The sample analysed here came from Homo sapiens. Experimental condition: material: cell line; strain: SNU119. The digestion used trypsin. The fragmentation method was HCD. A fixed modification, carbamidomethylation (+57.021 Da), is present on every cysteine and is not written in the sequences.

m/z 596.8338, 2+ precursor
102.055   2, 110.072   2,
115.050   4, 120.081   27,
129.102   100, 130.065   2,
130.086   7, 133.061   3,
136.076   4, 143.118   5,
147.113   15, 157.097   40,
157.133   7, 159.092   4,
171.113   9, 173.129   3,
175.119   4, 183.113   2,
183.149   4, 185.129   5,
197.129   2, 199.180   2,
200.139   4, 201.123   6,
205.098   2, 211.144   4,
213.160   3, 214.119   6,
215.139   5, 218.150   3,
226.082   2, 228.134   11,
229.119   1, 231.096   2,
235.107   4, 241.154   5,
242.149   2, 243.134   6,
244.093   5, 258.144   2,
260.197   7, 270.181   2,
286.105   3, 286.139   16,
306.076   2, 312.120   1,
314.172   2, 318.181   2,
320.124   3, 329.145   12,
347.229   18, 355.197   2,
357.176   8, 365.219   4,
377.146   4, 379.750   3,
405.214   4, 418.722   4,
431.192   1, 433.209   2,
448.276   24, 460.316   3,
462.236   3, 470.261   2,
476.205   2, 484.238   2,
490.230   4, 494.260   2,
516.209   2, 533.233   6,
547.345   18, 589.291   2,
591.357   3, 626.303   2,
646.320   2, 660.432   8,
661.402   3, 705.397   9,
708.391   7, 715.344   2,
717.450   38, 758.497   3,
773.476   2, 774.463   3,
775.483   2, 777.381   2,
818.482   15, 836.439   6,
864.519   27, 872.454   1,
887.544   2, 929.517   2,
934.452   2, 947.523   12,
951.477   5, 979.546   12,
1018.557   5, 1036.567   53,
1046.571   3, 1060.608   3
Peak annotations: 147.11 y1, 260.20 y2, 347.23 y3, 448.28 y4, 547.35 y5, 660.43 y6, 717.45 y7, 864.52 y8, 979.55 y9, 1036.57 y10, 157.10 b1, 214.12 b2, 329.15 b3, 533.23 b5, 646.32 b6, 130.09 y1-NH3, 1018.56 y10-H2O, 129.10 a1, 143.12 int. GL-CO, 171.11 int. GL, 173.13 int. VT-CO, 183.11 int. VT-H2O, 201.12 int. VT, 205.10 int. FG, 213.16 int. LV, 270.18 int. GLV, 318.18 int. FGL, 320.12 int. GDF, 377.15 int. GDFG, 433.21 int. DFGL, 120.08 imm. F
Proposed sequence: [+43.0058]-IGDFGLVTSLK
ID confidence: secure
Could also be: none close
Modified residues: carbamylation on the N-terminus | Formula: C54H89N13O17 | Theoretical neutral mass: 1191.6499 Da | Mass error: +2.6 ppm | Bonds covered: 10 of 10 | Source protein: Interferon-induced, double-stranded RNA-activated protein kinase (EIF2AK2, P19525) | Residues: 430-440 | Species: Homo sapiens | Measured neutral mass: 1191.653 Da